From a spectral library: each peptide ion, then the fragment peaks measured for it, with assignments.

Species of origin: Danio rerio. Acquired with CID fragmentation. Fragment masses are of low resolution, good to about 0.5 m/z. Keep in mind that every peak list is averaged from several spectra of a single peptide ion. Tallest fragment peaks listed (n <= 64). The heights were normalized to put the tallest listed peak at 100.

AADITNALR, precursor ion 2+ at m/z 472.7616
174.80=10.3% <y1>
257.80=15.4% <b3>
288.00=9.6% <y2>
324.00=6.6%
340.80=8.0%
342.20=7.1%
343.00=28.1%
343.80=9.8%
344.20=6.4%
356.80=6.7%
359.00=8.5% <y3>
371.20=26.7% <b4>
372.00=6.8%
375.00=6.3%
392.60=12.8%
393.20=8.4%
393.60=6.5%
401.40=8.1%
401.80=10.9% <y7(2+)>
425.80=6.7%
427.00=6.2%
436.20=11.2%
442.20=6.3%
449.60=7.0%
451.60=6.4%
454.20=14.0%
454.60=9.4%
455.00=9.1%
456.20=10.2%
457.00=6.7%
457.80=6.3%
462.00=25.9%
462.40=15.4%
463.40=33.4% <precursor-H2O(2+)>
464.80=10.0%
465.80=9.2%
467.40=6.2%
469.00=7.1%
469.60=13.1%
470.60=45.7%
482.40=6.3%
488.80=13.9%
489.40=6.8%
489.80=11.1%
492.00=6.8%
499.00=6.4%
573.00=9.8%
574.20=100.0% <y5>
575.20=28.5% <y5 13C>
576.00=7.9%
586.00=6.5% <b6>
587.00=8.3%
622.00=6.2%
640.20=9.3% <b7-NH3>
657.20=8.3% <b7>
687.40=21.6% <y6>
688.40=8.4% <y6 13C>
754.00=6.5%
770.00=11.9%
770.40=10.6% <b8>
771.40=8.1%
802.20=43.9% <y7>
803.40=15.2%
804.40=10.3%
Estimated probability: 99%